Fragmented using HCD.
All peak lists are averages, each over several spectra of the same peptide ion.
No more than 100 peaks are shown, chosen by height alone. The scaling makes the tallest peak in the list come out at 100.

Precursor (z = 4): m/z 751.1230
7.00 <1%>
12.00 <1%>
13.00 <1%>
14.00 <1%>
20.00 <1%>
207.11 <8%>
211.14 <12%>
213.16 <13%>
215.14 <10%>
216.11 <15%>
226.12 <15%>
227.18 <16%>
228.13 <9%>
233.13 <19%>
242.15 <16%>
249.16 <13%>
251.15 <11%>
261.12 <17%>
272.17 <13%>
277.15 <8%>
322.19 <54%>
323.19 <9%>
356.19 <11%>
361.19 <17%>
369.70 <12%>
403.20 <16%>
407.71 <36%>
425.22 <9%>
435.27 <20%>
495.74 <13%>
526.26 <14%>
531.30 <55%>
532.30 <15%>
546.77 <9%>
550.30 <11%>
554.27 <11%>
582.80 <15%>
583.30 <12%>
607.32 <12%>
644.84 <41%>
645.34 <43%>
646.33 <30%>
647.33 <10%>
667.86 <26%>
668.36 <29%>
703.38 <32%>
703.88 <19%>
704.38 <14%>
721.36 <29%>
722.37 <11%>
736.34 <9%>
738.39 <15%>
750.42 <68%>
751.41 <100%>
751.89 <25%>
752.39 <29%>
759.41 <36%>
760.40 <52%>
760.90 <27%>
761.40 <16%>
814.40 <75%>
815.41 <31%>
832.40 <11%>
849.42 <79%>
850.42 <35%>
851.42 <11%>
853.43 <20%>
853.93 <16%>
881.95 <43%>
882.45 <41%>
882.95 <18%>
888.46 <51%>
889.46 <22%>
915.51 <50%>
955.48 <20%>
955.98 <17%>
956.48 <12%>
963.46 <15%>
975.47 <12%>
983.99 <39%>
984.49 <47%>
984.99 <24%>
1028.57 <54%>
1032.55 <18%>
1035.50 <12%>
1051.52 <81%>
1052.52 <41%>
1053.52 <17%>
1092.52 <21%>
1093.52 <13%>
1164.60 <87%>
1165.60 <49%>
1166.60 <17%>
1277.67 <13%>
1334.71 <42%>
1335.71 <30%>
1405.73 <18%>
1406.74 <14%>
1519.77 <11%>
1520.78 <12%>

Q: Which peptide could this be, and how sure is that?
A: IAHLN[Deamidated]GNQWGFGWNAGILYELDKNNR
Certainty: secure

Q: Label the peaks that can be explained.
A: 216.11 = y5^3; 227.18 = int IL; 242.15 = int AGI; 249.16 = int LY-CO; 251.15 = int HL; 277.15 = int LY; 322.19 = b3; 323.19 = b3 iso1; 356.19 = int NAGI; 361.19 = b7^2; 403.20 = y3; 425.22 = b8^2; 435.27 = b4; 526.26 = y8^2; 531.30 = y4; 532.30 = y4 iso1; 546.77 = b10^2; 550.30 = b5; 582.80 = y9^2; 583.30 = y9^2 iso1; 607.32 = b6; 646.33 = y5; 647.33 = y5 iso1; 667.86 = y11^2; 668.36 = y11^2 iso1; 703.38 = y12^2; 703.88 = y12^2 iso1; 704.38 = y12^2 iso2; 721.36 = b7; 722.37 = b7 iso1; 759.41 = y6; 760.40 = y13^2; 760.90 = y13^2 iso1; 761.40 = y13^2 iso2; 832.40 = b8-NH3; 849.42 = b8; 850.42 = b8 iso1; 851.42 = b8 iso2; 853.43 = y14^2; 853.93 = y14^2 iso1; 881.95 = y15^2; 882.45 = y15^2 iso1; 882.95 = y15^2 iso2; 888.46 = y7; 889.46 = y7 iso1; 955.48 = y16^2; 955.98 = y16^2 iso1; 956.48 = y16^2 iso2; 963.46 = y25^3; 975.47 = y17-NH3^2; 983.99 = y17^2; 984.49 = y17^2 iso1; 984.99 = y17^2 iso2; 1035.50 = b9; 1051.52 = y8; 1052.52 = y8 iso1; 1053.52 = y8 iso2; 1092.52 = b10; 1093.52 = b10 iso1; 1164.60 = y9; 1165.60 = y9 iso1; 1166.60 = y9 iso2; 1334.71 = y11; 1335.71 = y11 iso1; 1405.73 = y12; 1406.74 = y12 iso1

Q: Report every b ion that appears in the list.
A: b3, b4, b5, b6, b7, b8, b9 and b10.

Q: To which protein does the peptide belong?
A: Long-chain fatty acid transport protein (fadL, P10384), residues 222 to 247.

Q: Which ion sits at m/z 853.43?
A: m/z 853.43 corresponds to y14^2, i.e. the last 14 residues (WNAGILYELDKNNR), charge 2+.

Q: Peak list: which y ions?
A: y3, y4, y5, y6, y7, y8, y9, y11, y12, y13, y14, y15, y16, y17 and y25.